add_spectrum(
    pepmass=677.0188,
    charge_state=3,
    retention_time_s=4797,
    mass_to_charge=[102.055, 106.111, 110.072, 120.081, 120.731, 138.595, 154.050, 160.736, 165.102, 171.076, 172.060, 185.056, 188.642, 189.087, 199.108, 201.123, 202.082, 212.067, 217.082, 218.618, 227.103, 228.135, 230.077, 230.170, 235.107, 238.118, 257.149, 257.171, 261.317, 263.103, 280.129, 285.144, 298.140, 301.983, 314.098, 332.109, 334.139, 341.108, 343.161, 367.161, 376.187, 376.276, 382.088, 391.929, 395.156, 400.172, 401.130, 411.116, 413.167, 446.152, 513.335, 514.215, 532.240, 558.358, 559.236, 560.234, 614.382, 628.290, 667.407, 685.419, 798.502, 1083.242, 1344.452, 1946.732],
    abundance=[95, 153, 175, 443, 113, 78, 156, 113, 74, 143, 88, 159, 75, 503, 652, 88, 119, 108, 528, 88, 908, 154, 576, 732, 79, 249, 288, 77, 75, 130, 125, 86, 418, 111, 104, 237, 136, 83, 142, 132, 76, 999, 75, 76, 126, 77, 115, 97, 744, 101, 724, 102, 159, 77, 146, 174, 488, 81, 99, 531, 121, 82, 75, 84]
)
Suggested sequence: SEDNLIPEADFIATHK(tmt)
Confidence: confident, 99%
Mass error: -1.0 ppm
Explained intensity: 56%
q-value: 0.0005
From protein: Splicing factor 3A subunit 1 (Sf3a1, Q9VEP9)
Residues: 679-694
Organism: Drosophila melanogaster
Observed mass: 2028.035 Da
Order taken from the database: S1-E2, I6-F11
Ions assigned:
ion	m/z
imm E	102.055
imm H	110.072
imm F	120.081
y1++	188.642
a2	189.087
b2	217.082
whole tag	230.170
y2++	257.171
PEA-H2O internal	280.129
PEA internal	298.140
b3-H2O	314.098
b3	332.109
ADF internal	334.139
DNL internal	343.161
DFI internal	376.187
y1	376.276
PEAD internal	413.167
b4	446.152
y2	513.335
b5	559.236
PEADF internal	560.234
y3	614.382
y4-H2O	667.407
y4	685.419
y5	798.502

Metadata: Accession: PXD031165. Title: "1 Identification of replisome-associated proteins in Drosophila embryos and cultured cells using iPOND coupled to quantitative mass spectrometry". The sample was obtained from Drosophila melanogaster. Sample conditions: material: whole embryos; time: 3-5 h after egg laying (post-MZT); extract: iPOND streptavidin pull-down of EdU-labelled nascent chromatin; multiplexed conditions: EdU pulse and thymidine chase replicates. Proteins were proteolysed with trypsin. Fragmented using HCD.